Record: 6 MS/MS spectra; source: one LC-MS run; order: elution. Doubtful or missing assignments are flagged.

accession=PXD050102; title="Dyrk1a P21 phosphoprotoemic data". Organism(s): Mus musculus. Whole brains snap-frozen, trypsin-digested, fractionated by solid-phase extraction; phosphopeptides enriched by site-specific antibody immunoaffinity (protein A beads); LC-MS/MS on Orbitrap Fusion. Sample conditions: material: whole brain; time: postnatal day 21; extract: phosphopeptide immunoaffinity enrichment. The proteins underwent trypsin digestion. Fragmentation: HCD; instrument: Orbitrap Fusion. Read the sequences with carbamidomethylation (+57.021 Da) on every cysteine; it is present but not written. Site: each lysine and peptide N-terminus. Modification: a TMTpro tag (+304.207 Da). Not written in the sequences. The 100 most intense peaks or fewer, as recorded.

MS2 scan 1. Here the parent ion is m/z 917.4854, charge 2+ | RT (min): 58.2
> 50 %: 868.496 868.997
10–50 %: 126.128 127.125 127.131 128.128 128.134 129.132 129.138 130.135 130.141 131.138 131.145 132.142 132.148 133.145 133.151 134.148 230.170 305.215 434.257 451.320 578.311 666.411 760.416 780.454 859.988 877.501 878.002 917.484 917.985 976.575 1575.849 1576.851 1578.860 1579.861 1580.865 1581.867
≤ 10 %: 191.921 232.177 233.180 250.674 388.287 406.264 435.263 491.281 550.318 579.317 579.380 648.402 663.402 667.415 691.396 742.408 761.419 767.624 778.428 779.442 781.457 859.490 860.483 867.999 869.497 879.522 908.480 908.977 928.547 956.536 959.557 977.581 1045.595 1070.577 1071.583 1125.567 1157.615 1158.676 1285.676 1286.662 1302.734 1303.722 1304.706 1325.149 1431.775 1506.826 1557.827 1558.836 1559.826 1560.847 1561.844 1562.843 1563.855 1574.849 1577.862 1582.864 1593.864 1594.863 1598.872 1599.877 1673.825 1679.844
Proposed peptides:
- EGSLS[Phospho]PVNSQK	near certain
Monoisotopic mass: 1832.9530 Da
Protein's organism: Mus musculus
Peak assignments: 868.496: p-H3PO4^2+; 868.997: p-H3PO4^2+ isotope; 760.416: b5-H3PO4; 976.575: y6; 128.134: tag reporter; 132.148: tag reporter; 133.145: tag reporter; 129.132: tag reporter; 130.141: tag reporter; 130.135: tag reporter; 131.138: tag reporter; 133.151: tag reporter; 127.131: tag reporter; 126.128: tag reporter; 128.128: tag reporter; 134.148: tag reporter; 131.145: tag reporter; 127.125: tag reporter; 132.142: tag reporter; 129.138: tag reporter; 917.484: p^2+; 451.320: y1; 780.454: y4; 434.257: b1; 666.411: y3; 578.311: b3; 917.985: p^2+ isotope; 305.215: cleaved tag; 761.419: b5-H3PO4 isotope; 691.396: b4; 977.581: y6 isotope; 491.281: b2; 1302.734: y10-H3PO4; 1070.577: b8-H3PO4; 1045.595: y7-H3PO4; 579.380: y2; 956.536: b7-H3PO4; 781.457: y4 isotope; 1285.676: b10-H3PO4; 908.480: p-H2O^2+; 663.402: a4; 869.497: p-H3PO4^2+ 2nd isotope; 1071.583: b8-H3PO4 isotope; 959.557: y6-NH3; 1158.676: y8-H3PO4; 908.977: p-H2O^2+ isotope; 406.264: a1; 667.415: y3 isotope; 550.318: a3; 879.522: y5; 435.263: b1 isotope; 1125.567: y7-H2O; 1157.615: b9-H3PO4; 648.402: y3-H2O; 579.317: b3 isotope

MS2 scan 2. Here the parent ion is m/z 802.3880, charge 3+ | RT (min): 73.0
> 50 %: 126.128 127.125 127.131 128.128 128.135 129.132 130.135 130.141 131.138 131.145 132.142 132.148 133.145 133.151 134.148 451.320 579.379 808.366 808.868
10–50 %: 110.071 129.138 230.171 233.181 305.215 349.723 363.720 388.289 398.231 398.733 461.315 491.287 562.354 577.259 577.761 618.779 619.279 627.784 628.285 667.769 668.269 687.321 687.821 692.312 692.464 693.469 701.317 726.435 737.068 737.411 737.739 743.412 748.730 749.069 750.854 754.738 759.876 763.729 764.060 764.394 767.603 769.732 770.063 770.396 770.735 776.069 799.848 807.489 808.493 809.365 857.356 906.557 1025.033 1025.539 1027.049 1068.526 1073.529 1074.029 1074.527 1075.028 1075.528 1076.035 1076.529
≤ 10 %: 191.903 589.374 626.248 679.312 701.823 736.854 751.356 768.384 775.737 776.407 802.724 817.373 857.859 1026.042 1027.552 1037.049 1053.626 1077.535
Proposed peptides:
- RQHS[Phospho]Y[Phospho]DTFVDLQK	very likely
Monoisotopic mass: 2404.1475 Da
Protein's organism: Mus musculus
Peak assignments: 132.148: tag reporter; 133.145: tag reporter; 130.141: tag reporter; 128.128: tag reporter; 132.142: tag reporter; 129.132: tag reporter; 131.138: tag reporter; 131.145: tag reporter; 127.125: tag reporter; 133.151: tag reporter; 451.320: y1; 134.148: tag reporter; 126.128: tag reporter; 130.135: tag reporter; 128.135: tag reporter; 808.366: b10-H3PO4^2+; 127.131: tag reporter; 808.868: b10-H3PO4^2+ isotope; 579.379: y2; 807.489: y4; 692.464: y3; 577.259: b6-H3PO4^2+; 769.732: p-H3PO4^3+; 129.138: tag reporter; 770.063: p-H3PO4^3+ isotope; 770.396: p-H3PO4^3+ 2nd isotope; 701.317: b8-H3PO4^2+; 398.231: b4-H3PO4^2+; 363.720: b3^2+; 906.557: y5; 305.215: cleaved tag; 110.071: imm. H; 627.784: b7-H3PO4^2+; 808.493: y4 isotope; 668.269: b7-H2O^2+ isotope; 750.854: b9-H3PO4^2+; 799.848: b9^2+; 667.769: b7-H2O^2+; 461.315: b1; 809.365: b10-H3PO4^2+ 2nd isotope; 562.354: y2-NH3; 577.761: b6-H3PO4^2+ isotope; 693.469: y3 isotope; 770.735: p-H3PO4^3+ 3rd isotope; 398.733: b4-H3PO4^2+ isotope; 857.356: b10^2+; 628.285: b7-H3PO4^2+ isotope; 726.435: b3; 701.823: b8-H3PO4^2+ isotope; 857.859: b10^2+ isotope; 1053.626: y6; 751.356: b9-H3PO4^2+ isotope; 626.248: b6^2+; 589.374: b2

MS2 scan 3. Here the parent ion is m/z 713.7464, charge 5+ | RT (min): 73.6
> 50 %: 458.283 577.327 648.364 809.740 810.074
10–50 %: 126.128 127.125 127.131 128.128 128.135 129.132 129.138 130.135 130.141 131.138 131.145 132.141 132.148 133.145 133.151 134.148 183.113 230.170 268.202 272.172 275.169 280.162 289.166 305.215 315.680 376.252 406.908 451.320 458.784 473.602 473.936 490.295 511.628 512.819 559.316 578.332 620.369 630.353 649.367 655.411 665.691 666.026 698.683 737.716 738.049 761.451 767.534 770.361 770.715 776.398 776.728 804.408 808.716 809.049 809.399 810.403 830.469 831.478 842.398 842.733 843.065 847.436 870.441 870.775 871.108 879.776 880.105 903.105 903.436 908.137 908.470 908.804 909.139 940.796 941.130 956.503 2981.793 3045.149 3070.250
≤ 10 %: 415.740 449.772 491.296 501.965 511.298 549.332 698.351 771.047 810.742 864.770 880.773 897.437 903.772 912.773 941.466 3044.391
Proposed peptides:
- ANSALS[Phospho]LTDTDHERKS[Phospho]DGENGFK	toss-up
- ANSALS[Phospho]LTDT[Phospho]DHERKSDGENGFK	long shot
- ANSALS[Phospho]LT[Phospho]DTDHERKSDGENGFK	long shot
Localization is not certain.
Protein's organism: Mus musculus
Peak assignments (first sequence): 648.364: b4; 577.327: b3; 490.295: b2; 655.411: y3; 127.125: tag reporter; 131.145: tag reporter; 559.316: b3-H2O; 130.135: tag reporter; 128.128: tag reporter; 132.148: tag reporter; 128.135: tag reporter; 451.320: y1; 131.138: tag reporter; 127.131: tag reporter; 830.469: b6-H3PO4; 133.151: tag reporter; 126.128: tag reporter; 132.141: tag reporter; 134.148: tag reporter; 129.132: tag reporter; 130.141: tag reporter; 129.138: tag reporter; 133.145: tag reporter; 649.367: b4 isotope; 376.252: b1; 578.332: b3 isotope; 305.215: cleaved tag; 630.353: b4-H2O; 620.369: a4; 831.478: b6-H3PO4 isotope; 761.451: b5; 549.332: a3; 491.296: b2 isotope

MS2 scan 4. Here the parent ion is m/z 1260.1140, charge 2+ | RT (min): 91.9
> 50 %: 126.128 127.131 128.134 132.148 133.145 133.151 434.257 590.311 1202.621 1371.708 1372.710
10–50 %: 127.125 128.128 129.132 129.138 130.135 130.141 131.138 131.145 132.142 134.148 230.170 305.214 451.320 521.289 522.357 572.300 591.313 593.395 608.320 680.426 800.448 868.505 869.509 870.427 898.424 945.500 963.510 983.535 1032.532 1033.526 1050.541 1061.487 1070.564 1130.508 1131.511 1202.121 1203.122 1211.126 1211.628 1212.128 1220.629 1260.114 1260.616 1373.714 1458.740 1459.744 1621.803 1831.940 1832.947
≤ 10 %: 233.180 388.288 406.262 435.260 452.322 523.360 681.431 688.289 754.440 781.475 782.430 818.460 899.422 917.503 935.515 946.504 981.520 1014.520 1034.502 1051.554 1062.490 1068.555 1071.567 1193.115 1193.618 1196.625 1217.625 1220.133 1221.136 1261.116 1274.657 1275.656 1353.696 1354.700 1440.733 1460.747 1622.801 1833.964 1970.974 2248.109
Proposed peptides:
- ESS[Phospho]PLYSPGFSDSTSAAK	near certain
Monoisotopic mass: 2518.2126 Da
Protein's organism: Mus musculus
Peak assignments: 590.311: b3-H3PO4; 1371.708: y11; 128.134: tag reporter; 434.257: b1; 132.148: tag reporter; 1372.710: y11 isotope; 127.131: tag reporter; 133.151: tag reporter; 126.128: tag reporter; 133.145: tag reporter; 451.320: y1; 129.132: tag reporter; 131.138: tag reporter; 130.141: tag reporter; 134.148: tag reporter; 131.145: tag reporter; 129.138: tag reporter; 130.135: tag reporter; 132.142: tag reporter; 127.125: tag reporter; 128.128: tag reporter; 1458.740: y12; 868.505: y6; 522.357: y2; 1459.744: y12 isotope; 1211.628: p-H3PO4^2+ isotope; 591.313: b3-H3PO4 isotope; 1130.508: b7-H2O; 680.426: y4; 1061.487: b6; 593.395: y3; 1070.564: y8; 1260.616: p^2+ isotope; 898.424: b5; 1832.947: y15 isotope; 521.289: b2; 305.214: cleaved tag; 1212.128: p-H3PO4^2+ 2nd isotope; 1211.126: p-H3PO4^2+; 963.510: b6-H3PO4; 1831.940: y15; 1373.714: y11 2nd isotope; 1131.511: b7-H2O isotope; 1621.803: y13; 869.509: y6 isotope; 1050.541: b7-H3PO4; 870.427: a5; 1260.114: p^2+; 983.535: y7; 800.448: b5-H3PO4; 1071.567: y8 isotope; 1274.657: y10; 1261.116: p^2+ 2nd isotope; 1062.490: b6 isotope; 1622.801: y13 isotope; 406.262: a1; 1460.747: y12 2nd isotope; 1353.696: y11-H2O; 435.260: b1 isotope; 781.475: y5; 523.360: y2 isotope; 1217.625: y9; 681.431: y4 isotope; 452.322: y1 isotope; 688.289: b3; 1275.656: y10 isotope; 1440.733: y12-H2O; 899.422: b5 isotope; 1833.964: y15 2nd isotope; 1354.700: y11-H2O isotope

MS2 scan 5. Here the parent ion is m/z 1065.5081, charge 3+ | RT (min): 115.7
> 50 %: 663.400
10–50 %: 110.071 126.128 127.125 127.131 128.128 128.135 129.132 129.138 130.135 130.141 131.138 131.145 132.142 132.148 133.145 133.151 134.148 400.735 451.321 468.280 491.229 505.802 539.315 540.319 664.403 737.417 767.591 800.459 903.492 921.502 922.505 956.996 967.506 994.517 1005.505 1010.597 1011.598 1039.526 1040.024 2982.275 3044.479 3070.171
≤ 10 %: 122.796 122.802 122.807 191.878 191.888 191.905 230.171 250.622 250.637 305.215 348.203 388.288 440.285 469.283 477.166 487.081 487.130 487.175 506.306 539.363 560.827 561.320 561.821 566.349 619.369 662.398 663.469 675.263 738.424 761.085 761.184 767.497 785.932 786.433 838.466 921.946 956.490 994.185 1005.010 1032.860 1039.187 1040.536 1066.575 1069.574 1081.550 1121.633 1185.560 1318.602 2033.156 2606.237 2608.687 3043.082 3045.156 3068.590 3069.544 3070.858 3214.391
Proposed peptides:
- YAPTTT[Phospho]PS[Phospho]PEDGFEVQPLHPDK	near certain
Monoisotopic mass: 3193.4907 Da
Protein's organism: Mus musculus
Peak assignments: 663.400: y3; 539.315: b2; 1010.597: y6; 921.502: b6-H3PO4; 451.321: y1; 468.280: b1; 664.403: y3 isotope; 505.802: y6^2+; 132.148: tag reporter; 131.138: tag reporter; 130.135: tag reporter; 134.148: tag reporter; 132.142: tag reporter; 131.145: tag reporter; 127.131: tag reporter; 133.151: tag reporter; 129.138: tag reporter; 130.141: tag reporter; 127.125: tag reporter; 129.132: tag reporter; 922.505: b6-H3PO4 isotope; 128.135: tag reporter; 110.071: imm. H; 133.145: tag reporter; 126.128: tag reporter; 1040.024: y16-H3PO4^2+ isotope; 128.128: tag reporter; 737.417: b4; 956.996: y14^2+ isotope; 400.735: y4^2+; 800.459: y4; 1011.598: y6 isotope; 1039.526: y16-H3PO4^2+; 540.319: b2 isotope; 838.466: b5; 956.490: y14^2+; 561.320: y7-NH3^2+; 305.215: cleaved tag; 560.827: y7-H2O^2+; 566.349: y2; 348.203: int(PLH); 440.285: a1; 619.369: y8^2+; 506.306: y6^2+ isotope; 1185.560: b8-H3PO4; 738.424: b4 isotope; 469.283: b1 isotope; 786.433: y11^2+ isotope; 785.932: y11^2+; 675.263: int(PEDGFE); 1121.633: y7-NH3; 561.821: y7-NH3^2+ isotope

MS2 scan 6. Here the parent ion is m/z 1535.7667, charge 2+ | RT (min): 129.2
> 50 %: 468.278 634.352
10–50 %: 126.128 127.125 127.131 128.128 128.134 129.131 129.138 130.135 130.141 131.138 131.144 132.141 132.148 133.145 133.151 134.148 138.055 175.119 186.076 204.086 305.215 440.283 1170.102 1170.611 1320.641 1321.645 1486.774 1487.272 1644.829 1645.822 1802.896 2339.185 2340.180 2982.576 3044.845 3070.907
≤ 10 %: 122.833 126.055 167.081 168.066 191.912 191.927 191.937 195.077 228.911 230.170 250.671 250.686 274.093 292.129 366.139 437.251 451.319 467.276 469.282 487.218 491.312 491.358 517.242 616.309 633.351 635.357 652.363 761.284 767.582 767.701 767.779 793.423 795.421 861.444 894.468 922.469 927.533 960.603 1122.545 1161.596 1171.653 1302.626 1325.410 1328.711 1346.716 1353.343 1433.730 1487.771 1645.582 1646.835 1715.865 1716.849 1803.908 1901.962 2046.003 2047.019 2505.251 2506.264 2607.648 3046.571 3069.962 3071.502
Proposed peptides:
- YPS[Phospho]PPVGSVSAPNLPTAEENLEYVR	near certain
Monoisotopic mass: 3069.5021 Da
Protein's organism: Mus musculus
Peak assignments: 468.278: b1; 634.352: b3-H3PO4; 1644.829: y14; 130.135: tag reporter; 1320.641: y11; 129.138: tag reporter; 127.131: tag reporter; 440.283: a1; 128.134: tag reporter; 126.128: tag reporter; 128.128: tag reporter; 130.141: tag reporter; 133.145: tag reporter; 129.131: tag reporter; 133.151: tag reporter; 1486.774: p-H3PO4^2+; 134.148: tag reporter; 132.141: tag reporter; 131.144: tag reporter; 1645.822: y14 isotope; 127.125: tag reporter; 131.138: tag reporter; 1487.272: p-H3PO4^2+ isotope; 132.148: tag reporter; 305.215: cleaved tag; 2340.180: y22 isotope; 1802.896: y16; 2339.185: y22; 1170.102: y22^2+; 1321.645: y11 isotope; 175.119: y1; 1170.611: y22^2+ isotope; 635.357: b3-H3PO4 isotope; 1715.865: y15; 2046.003: y19; 1803.908: y16 isotope; 2505.251: b21; 793.423: y6; 1328.711: b11-H3PO4; 922.469: y7; 469.282: b1 isotope; 2506.264: b21 isotope; 1161.596: y22-NH3^2+; 927.533: b6-H3PO4; 1433.730: y12; 1487.771: p-H3PO4^2+ 2nd isotope; 1646.835: y14 2nd isotope; 1302.626: y11-H2O; 2047.019: y19 isotope; 1122.545: y9; 437.251: y3; 1901.962: y17